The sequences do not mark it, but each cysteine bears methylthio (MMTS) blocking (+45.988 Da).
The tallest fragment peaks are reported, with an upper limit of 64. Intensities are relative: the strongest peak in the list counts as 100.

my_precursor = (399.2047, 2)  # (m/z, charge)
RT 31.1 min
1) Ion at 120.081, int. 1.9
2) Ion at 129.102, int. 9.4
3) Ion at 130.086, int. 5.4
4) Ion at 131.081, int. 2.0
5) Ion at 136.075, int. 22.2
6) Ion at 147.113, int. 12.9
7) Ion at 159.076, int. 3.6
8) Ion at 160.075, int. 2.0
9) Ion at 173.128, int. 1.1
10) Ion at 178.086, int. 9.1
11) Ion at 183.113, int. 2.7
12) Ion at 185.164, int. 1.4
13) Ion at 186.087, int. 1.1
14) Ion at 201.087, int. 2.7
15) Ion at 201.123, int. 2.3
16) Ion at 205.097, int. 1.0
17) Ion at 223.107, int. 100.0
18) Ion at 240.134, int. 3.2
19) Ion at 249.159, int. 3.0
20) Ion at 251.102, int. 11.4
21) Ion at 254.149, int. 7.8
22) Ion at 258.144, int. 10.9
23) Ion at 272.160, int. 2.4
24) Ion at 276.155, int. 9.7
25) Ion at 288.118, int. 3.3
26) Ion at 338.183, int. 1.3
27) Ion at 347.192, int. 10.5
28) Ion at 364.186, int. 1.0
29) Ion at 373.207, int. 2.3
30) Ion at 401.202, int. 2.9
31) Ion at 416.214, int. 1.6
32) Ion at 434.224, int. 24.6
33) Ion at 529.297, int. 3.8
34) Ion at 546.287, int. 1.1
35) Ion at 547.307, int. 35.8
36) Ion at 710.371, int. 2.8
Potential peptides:
#1 SYLSAEK, 99%
Mods: none; Elemental formula: C35H56N8O13; Explained intensity: 91%; Bond coverage: 6 of 6; Protein match: Methylcrotonoyl-CoA carboxylase subunit alpha, mitochondrial (AXG93_3437s1140, A0A176W0T2); Organism: Marchantia polymorpha; Neutral mass: 796.395 Da; Cleavage: one end was not made by the enzyme
Identified fragments:
129.10,y1-H2O
130.09,y1-NH3
131.08,internal SA-CO
136.08,imm. Y
147.11,y1
159.08,internal SA
173.13,internal LS-CO
183.11,internal LS-H2O
201.09,internal AE
201.12,internal LS
223.11,a2
251.10,b2
254.15,internal LSA-H2O
258.14,y2-H2O
272.16,internal LSA
276.16,y2
288.12,internal SAE
347.19,y3
364.19,b3
401.20,internal LSAE
416.21,y4-H2O
434.22,y4
529.30,y5-H2O
547.31,y5
710.37,y6

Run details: The specimen is from Marchantia polymorpha. Digest: trypsin. Acquired on Orbitrap Exploris 480 with HCD.